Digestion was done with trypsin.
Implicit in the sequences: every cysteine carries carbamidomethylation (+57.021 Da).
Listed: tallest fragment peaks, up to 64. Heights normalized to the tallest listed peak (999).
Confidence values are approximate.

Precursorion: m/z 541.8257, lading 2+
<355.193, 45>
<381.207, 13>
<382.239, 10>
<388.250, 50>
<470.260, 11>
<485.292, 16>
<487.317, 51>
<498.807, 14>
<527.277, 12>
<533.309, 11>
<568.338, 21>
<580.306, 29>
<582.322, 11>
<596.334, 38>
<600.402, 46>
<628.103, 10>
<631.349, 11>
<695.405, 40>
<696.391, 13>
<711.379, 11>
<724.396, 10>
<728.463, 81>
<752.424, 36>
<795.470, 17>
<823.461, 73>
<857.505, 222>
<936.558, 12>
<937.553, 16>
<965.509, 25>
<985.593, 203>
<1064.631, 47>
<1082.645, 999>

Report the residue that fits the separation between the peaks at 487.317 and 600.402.
Peak-to-peak difference 113.085; matches leucine or isoleucine (L/I), residue mass 113.084.

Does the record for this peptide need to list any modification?
None.

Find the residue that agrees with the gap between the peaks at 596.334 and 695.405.
The separation is 99.071, consistent with valine (V) at residue mass 99.068.

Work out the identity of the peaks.
y(4) at 388.250 | y(5) at 487.317 | y(6) at 600.402 | y(7) at 728.463 | y(8) at 857.505 | y(9) at 985.593 | b(3) at 355.193 | b(5) at 596.334 | b(6) at 695.405 | b(7) at 752.424 | b(8) at 823.461 | b(9) at 936.558 | a(5) at 568.338 | a(8) at 795.470 | p-NH3 2+ at 533.309 | p at 1082.645 | EQLV internal at 470.260

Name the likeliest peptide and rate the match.
  PKEQLVGAIK: 99%

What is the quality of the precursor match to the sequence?
Calculated m/z: 541.8320; error: -11.7 ppm.

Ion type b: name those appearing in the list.
b3, b5, b6, b7, b8 and b9.